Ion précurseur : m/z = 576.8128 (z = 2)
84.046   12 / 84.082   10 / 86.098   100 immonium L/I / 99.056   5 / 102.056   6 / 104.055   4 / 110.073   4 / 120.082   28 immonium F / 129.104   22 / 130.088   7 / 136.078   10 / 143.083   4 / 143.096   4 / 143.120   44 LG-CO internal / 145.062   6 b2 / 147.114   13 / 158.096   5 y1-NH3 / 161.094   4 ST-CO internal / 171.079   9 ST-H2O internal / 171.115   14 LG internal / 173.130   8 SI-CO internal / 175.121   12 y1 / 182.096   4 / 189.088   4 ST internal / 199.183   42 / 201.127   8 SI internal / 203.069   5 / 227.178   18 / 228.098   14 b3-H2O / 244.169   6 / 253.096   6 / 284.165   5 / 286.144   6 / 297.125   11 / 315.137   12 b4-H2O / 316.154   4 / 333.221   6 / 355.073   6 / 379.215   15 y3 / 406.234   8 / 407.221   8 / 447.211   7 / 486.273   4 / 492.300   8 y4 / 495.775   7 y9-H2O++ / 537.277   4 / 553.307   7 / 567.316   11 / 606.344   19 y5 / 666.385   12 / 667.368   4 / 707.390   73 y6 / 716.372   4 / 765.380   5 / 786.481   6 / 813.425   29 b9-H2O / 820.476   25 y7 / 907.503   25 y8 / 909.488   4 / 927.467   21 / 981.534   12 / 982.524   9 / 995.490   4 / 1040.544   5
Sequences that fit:
1. GSTSITNLGFR | confident
Chemical formula: C49H81N15O17
Theoretical neutral mass: 1151.5935 Da
Precursor mass error: +15.2 ppm
Cleavages seen: 8 of 10
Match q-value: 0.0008
Taxon: Homo sapiens
Order taken from the database: G1-S2, G9-F10

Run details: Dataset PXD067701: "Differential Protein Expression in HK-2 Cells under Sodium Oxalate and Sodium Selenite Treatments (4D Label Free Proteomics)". Sample species: Homo sapiens. Sample details: strain: HK-2; material: cells; treatment: sodium oxalate. Proteolytic enzyme: trypsin. The fragmentation method was HCD, and the measurements were made on Q Exactive.